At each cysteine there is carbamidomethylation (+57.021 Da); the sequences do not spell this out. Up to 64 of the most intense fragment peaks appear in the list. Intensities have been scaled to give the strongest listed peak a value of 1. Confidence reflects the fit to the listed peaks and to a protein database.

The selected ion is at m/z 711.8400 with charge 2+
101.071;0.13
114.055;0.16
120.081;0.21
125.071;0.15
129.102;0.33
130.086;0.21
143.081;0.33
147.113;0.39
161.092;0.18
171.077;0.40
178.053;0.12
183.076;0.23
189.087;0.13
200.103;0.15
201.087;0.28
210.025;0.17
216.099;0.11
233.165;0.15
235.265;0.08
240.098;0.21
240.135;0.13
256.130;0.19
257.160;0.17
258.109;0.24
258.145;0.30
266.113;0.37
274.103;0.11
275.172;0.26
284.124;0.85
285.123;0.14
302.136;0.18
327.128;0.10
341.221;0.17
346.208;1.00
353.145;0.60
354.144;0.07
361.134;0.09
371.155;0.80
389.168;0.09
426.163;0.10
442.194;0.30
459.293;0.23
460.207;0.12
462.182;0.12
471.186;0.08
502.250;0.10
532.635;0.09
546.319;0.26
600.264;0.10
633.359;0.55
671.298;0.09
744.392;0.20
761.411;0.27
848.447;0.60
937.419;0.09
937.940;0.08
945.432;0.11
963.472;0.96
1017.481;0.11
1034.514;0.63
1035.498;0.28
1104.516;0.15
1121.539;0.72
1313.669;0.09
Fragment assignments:
y1	147.113
y2	275.172
y3	346.208
y4	459.293
y5	546.319
y6	633.359
y7	761.411
y8	848.447
y9	963.472
y10	1034.514
y11	1121.539
b1	114.055
b2	201.087
b3	302.136
b4	389.168
b5	460.207
y1-H2O	129.102
y1-NH3	130.086
y2-H2O	257.160
y2-NH3	258.145
y7-NH3	744.392
y10-NH3	1017.481
y11-NH3	1104.516
b2-H2O	183.076
b3-H2O	284.124
b4-H2O	371.155
b5-H2O	442.194
int ST-CO	161.092
int ST-H2O	171.077
int ST	189.087
int AQ	200.103
int SQ	216.099
int SAD	274.103
int SADS	361.134
imm(Q)	101.071
Peptide call: [Acetyl]-ASTSADSQSSIAQK [99%]
Theoretical neutral mass: 1421.6634 Da
Bonds covered: 13 of 13
Neutral mass: 1421.665 Da

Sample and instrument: Digestion: trypsin. Which instrument and fragmentation? Q Exactive and HCD.